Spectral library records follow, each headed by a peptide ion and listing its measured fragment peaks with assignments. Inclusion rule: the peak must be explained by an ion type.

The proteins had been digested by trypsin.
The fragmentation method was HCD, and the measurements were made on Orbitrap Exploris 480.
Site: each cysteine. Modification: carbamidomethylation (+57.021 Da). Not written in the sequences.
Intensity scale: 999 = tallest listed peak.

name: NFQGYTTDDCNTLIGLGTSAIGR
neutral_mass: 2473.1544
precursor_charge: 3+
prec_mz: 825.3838
101.071[119] [Q immonium]
120.081[178] [F immonium]
136.076[125] [Y immonium]
175.120[73] [y1]
185.128[78] [int. AI]
199.179[70] [int. LI-CO]
227.175[42] [int. LI]
232.140[100] [y2]
234.122[150] [a2]
262.118[111] [b2]
390.176[126] [b3]
416.261[81] [y4]
447.197[66] [b4]
503.293[115] [y5]
582.270[40] [a5]
593.238[41] [b5-NH3]
604.341[145] [y6]
610.263[99] [b5]
661.361[630] [y7]
774.444[162] [y8]
813.455[181] [y9-H2O]
831.467[999] [y9]
926.538[68] [y10-H2O]
944.552[447] [y10]
1057.640[105] [y11]
1399.517[88] [b12-H2O]
Reliability: 0.90